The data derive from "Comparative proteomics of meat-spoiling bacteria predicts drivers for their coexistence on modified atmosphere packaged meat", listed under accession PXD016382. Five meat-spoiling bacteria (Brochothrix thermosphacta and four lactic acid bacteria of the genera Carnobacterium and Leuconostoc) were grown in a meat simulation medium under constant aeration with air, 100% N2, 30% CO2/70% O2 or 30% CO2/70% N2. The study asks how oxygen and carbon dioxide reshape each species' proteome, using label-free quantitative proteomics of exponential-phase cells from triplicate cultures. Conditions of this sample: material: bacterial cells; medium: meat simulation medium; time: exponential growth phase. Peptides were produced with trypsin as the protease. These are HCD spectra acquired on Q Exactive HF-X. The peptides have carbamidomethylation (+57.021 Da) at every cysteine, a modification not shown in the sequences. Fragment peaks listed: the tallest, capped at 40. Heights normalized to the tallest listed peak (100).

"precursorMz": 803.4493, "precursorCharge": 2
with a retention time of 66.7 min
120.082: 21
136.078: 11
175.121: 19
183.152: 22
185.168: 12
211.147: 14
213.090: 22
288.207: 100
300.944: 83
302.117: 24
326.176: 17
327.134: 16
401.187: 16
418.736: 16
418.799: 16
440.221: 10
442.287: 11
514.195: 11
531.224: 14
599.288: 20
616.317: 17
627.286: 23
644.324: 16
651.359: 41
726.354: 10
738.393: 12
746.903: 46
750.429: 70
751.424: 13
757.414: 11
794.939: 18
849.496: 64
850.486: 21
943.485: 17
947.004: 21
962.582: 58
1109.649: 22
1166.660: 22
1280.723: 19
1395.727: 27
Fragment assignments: y1 +R at 175.121, y2 +L at 288.207, y5 +FTD at 651.359, y6 +V at 750.429, y7 +V at 849.496, y8 +L at 962.582, y9 +F at 1109.649, y10 +G at 1166.660, y11 +N at 1280.723, y13 2+ +PD at 746.903, b2 +LP at 211.147, b3 +D at 326.176, b4 +N at 440.221, y13-NH3 2+ at 738.393, b6-NH3 at 627.286, a2 at 183.152, precursor-NH3 2+ at 794.939, internal PD at 213.090, internal PDN at 327.134, internal PDNGF at 531.224, F immonium at 120.082
Plausible peptides: {"LPDNGFLVVFTDLR": 0.99}
PTMs: none | Theoretical neutral mass: 1604.8562 Da | Precursor error: +17.3 ppm | Order not shown by the fragments: F10-D12